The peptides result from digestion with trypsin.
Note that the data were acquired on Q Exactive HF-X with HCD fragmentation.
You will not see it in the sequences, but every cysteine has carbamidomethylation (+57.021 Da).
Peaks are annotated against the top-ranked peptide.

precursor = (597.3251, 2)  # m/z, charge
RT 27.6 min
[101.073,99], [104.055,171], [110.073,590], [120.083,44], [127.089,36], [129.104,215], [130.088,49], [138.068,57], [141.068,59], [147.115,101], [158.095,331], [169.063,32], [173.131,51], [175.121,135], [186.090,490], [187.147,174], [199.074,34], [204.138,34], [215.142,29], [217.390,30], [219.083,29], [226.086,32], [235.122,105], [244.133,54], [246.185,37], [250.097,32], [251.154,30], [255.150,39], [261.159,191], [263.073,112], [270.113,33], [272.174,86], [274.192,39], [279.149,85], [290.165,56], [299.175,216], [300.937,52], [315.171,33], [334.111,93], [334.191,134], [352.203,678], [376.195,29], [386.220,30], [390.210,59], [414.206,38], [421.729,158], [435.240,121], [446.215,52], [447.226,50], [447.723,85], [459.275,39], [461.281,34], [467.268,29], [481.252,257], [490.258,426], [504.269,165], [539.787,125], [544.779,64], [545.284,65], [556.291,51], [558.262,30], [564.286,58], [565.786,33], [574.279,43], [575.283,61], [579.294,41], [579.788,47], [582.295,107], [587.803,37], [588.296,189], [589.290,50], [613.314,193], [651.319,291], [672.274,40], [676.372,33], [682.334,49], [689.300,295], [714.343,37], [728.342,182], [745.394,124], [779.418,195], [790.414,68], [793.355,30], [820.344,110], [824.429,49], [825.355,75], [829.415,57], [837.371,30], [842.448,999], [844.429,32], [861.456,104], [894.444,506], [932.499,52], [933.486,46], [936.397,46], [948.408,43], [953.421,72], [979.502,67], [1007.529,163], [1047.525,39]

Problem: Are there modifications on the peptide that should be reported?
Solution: Negative.

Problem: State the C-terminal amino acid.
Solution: Residue: lysine (K).

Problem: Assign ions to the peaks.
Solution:
| m/z | ion |
|---|---|
| 147.115 | y1+ +K |
| 204.138 | y2+ +G |
| 261.159 | y3+ +G |
| 447.226 | y5+ +AD |
| 575.283 | y6+ +Q |
| 745.394 | y8+ +GI |
| 842.448 | y9+ +P |
| 421.729 | y9++ |
| 979.502 | y10+ +H |
| 490.258 | y10++ |
| 215.142 | b2+ +TI |
| 352.203 | b3+ +H |
| 933.486 | b9+ |
| 129.104 | y1-H2O+ |
| 130.088 | y1-NH3+ |
| 244.133 | y3-NH3+ |
| 558.262 | y6-NH3+ |
| 481.252 | y10-H2O++ |
| 334.191 | b3-H2O+ |
| 187.147 | a2+ |
| 299.175 | internal GIQ |
| 467.268 | internal PGIQA |
| 582.295 | internal PGIQAD |
| 101.073 | Q immonium |
| 110.073 | H immonium |

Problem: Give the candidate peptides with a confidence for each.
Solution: {"TIHPGIQADGGK": "99%"}

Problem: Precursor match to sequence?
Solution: Taking 597.3173 as the calculated m/z, the error equals +13.1 ppm.